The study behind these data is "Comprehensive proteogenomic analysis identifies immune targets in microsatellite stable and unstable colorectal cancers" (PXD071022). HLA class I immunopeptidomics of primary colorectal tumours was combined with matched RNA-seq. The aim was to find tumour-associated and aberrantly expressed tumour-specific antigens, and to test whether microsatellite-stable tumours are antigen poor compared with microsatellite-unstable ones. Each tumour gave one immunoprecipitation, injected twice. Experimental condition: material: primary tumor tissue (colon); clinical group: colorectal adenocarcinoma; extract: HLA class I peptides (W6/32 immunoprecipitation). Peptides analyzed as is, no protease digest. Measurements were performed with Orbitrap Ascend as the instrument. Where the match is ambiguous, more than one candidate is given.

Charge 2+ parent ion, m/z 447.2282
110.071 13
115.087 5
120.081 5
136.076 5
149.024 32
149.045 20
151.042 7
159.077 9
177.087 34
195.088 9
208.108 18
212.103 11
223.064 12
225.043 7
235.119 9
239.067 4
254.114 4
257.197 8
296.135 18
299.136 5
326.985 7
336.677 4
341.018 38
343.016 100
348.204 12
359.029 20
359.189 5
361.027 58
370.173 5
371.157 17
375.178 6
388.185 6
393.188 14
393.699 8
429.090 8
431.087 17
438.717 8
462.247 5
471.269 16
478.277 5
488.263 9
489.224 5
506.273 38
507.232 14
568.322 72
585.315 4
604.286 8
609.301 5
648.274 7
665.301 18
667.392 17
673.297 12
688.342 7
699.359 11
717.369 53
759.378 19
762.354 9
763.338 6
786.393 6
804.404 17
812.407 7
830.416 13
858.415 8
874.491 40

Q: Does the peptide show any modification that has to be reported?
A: No, there is none to report.

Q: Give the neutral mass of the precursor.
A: 892.442 Da = 2 × (m/z − 1.00728).

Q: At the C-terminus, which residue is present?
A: Alanine, written A.

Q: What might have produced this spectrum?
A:
#1 LPHGTPNSA - 0.99

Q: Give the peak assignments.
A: b_7 at 717.369, b_5 at 506.273, y_2 at 177.087, int. HGT at 296.135, y_7-H2O at 665.301, b_8 at 804.404, y_4-NH3 at 371.157, int. PHGT at 393.188, immonium H at 110.071, b_3 at 348.204, b_7-H2O at 699.359, y_8-H2O at 762.354, b_5-H2O at 488.263, y_2-H2O at 159.077, int. PHGTPN at 604.286, prec-NH3++ at 438.717, b_8-H2O++ at 393.699, b_8-H2O at 786.393, y_4 at 388.185, y_8-NH3 at 763.338, y_4-H2O at 370.173, int. PNS at 299.136, a_5 at 478.277, b_7++ at 359.189, b_6-H2O at 585.315

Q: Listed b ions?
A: b3, b5, b7 and b8.

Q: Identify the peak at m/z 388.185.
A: m/z 388.185 is identified as y_4, representing the last 4 residues (PNSA), charge 1+.